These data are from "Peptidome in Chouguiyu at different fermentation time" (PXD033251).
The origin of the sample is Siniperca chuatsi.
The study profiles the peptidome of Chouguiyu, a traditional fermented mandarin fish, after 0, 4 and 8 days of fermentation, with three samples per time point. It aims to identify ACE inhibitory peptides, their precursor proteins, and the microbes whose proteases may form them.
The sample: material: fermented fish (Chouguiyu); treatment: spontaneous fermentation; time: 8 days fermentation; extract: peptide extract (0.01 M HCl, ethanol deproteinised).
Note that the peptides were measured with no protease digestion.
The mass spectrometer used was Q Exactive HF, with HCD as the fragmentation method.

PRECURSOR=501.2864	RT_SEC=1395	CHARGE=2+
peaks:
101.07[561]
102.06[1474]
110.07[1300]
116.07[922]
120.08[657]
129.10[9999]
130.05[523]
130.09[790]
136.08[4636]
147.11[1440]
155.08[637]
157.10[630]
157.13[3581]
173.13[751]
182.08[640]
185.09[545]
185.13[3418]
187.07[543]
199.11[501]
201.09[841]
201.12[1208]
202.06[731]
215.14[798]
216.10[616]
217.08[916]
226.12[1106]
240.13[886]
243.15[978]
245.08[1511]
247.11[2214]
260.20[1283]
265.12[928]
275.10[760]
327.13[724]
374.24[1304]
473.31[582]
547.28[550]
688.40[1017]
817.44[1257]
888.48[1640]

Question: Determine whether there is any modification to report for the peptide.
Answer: No, there is none to report.

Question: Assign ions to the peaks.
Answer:
y2 +KL	260.20
y3 +N	374.24
y4 +V	473.31
y6 +SQ	688.40
y7 +E	817.44
y8 +A	888.48
b2 +IA	185.13
a2	157.13
imm. Q	101.07
imm. E	102.06

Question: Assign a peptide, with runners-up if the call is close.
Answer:
#1 IAESQVNKL - 99%